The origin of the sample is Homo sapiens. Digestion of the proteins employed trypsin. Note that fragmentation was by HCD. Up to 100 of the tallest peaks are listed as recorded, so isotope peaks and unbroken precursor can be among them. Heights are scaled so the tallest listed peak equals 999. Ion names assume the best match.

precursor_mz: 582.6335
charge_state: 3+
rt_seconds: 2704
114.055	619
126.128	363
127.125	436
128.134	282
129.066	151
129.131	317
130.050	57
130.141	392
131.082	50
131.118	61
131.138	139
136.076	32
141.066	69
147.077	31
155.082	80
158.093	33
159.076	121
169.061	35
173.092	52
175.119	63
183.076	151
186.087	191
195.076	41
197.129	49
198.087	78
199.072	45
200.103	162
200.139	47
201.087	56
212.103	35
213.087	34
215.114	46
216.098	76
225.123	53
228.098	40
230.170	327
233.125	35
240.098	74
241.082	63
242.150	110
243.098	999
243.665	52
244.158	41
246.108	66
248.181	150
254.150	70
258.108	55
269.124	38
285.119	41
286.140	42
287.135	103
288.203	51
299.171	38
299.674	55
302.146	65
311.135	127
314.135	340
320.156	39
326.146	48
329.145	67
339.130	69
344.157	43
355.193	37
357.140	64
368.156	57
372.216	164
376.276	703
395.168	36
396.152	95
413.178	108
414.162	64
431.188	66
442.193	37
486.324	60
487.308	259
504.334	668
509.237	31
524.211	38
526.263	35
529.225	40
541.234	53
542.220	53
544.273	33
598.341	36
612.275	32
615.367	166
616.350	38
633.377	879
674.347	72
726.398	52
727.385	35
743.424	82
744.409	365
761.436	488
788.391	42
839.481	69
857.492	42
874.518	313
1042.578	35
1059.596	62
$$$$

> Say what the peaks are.
114.055 b1+
126.128 reporter
127.125 reporter
128.134 reporter
129.131 reporter
130.141 reporter
131.082 internal GT-CO
131.138 reporter
141.066 internal GT-H2O
158.093 internal GQ-CO
159.076 internal GT
173.092 internal EA-CO
183.076 internal EA-H2O
186.087 internal GQ
198.087 internal QS-H2O
200.103 internal AQ
201.087 internal EA
216.098 internal QS
228.098 internal SGT-H2O
230.170 tag ion
240.098 internal QE-H2O
242.150 internal QL
243.098 b2+
244.158 y2-NH3++
246.108 internal SGT
258.108 internal QE
269.124 internal AQS-H2O
286.140 a3+
287.135 internal AQS
299.171 internal GQL
311.135 internal EAQ-H2O
314.135 b3+
329.145 internal EAQ
344.157 internal AQSG
372.216 y4-H2O++
376.276 y1+
442.193 b4+
486.324 y2-H2O+
487.308 y2-NH3+
504.334 y2+
529.225 b5+
615.367 y3-H2O+
616.350 y3-NH3+
633.377 y3+
743.424 y4-H2O+
744.409 y4-NH3+
761.436 y4+
857.492 y5-NH3+
874.518 y5+
1042.578 y7-NH3+
1059.596 y7+

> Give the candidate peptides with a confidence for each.
#1 (ac)-AEAQSGTGQLQEQK(tmt) (very high, 99%)

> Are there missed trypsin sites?
None.